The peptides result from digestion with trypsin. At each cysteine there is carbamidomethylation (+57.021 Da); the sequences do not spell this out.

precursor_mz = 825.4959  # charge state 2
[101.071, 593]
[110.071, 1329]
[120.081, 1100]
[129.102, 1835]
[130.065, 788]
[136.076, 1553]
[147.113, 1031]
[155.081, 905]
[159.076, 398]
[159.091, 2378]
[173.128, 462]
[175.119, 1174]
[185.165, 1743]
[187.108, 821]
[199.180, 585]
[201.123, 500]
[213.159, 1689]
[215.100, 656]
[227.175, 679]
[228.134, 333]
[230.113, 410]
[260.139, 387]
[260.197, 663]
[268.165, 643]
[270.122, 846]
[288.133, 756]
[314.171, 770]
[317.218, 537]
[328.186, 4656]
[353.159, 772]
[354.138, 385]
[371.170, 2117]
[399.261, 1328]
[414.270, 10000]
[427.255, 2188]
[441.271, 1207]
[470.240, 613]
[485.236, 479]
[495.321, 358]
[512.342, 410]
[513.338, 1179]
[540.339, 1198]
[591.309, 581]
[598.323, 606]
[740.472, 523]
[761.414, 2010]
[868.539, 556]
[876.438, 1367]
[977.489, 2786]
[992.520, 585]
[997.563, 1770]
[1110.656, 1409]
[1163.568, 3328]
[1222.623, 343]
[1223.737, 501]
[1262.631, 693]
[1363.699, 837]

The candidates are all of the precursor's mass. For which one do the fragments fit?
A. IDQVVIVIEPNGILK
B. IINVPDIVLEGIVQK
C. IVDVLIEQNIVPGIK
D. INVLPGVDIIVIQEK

The answer is C.

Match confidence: confident, 99%
Fragment annotation:
m/z 101.071: imm(Q)
m/z 129.102: y1-H2O
m/z 147.113: y1
m/z 155.081: PG internal
m/z 185.165: a2
m/z 199.180: LI-CO internal
m/z 213.159: b2
m/z 227.175: LI internal
m/z 228.134: NI internal
m/z 260.197: y2
m/z 268.165: PGI internal
m/z 314.171: VDV internal
m/z 317.218: y3
m/z 328.186: b3
m/z 399.261: a4
m/z 414.270: y4
m/z 427.255: b4
m/z 441.271: DVLI internal
m/z 485.236: IEQN internal
m/z 512.342: a5
m/z 513.338: y5
m/z 540.339: b5
m/z 740.472: y7
m/z 997.563: y9
m/z 1110.656: y10
m/z 1223.737: y11